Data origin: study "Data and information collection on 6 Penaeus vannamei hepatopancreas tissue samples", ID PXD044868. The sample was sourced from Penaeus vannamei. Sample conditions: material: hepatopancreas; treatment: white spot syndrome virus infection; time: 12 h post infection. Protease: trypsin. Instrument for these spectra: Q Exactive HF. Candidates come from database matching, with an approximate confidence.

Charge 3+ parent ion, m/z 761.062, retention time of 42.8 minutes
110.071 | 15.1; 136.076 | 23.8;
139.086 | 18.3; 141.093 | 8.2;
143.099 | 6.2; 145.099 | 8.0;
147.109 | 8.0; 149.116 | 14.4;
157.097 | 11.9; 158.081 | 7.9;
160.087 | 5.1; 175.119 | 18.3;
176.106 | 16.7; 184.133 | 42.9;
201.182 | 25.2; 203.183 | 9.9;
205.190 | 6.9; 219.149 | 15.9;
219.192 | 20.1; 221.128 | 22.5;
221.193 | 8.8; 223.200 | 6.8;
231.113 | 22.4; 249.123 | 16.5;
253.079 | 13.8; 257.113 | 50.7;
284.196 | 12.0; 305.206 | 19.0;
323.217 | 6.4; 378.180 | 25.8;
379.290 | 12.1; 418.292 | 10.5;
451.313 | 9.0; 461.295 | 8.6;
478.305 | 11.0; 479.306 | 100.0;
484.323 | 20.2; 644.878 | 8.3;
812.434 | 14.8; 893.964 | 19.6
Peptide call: FTFVYGYDENK(itraq8)EPIVR
Certainty: 0.90
Also possible: nothing close
Mods: an iTRAQ 8-plex tag on K11 | Formula: C100[13C]7H157N24[15N]O30 | Calculated mass: 2280.1733 Da | Bond coverage: 6 of 15 | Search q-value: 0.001 | Measured neutral mass: 2280.164 Da
Peak identities:
175.119 → y1
484.323 → y4
644.878 → y8^2
812.434 → y11^2
893.964 → y12^2
249.123 → b2
231.113 → b2-H2O
378.180 → b3-H2O
221.128 → a2
136.076 → Imm-Y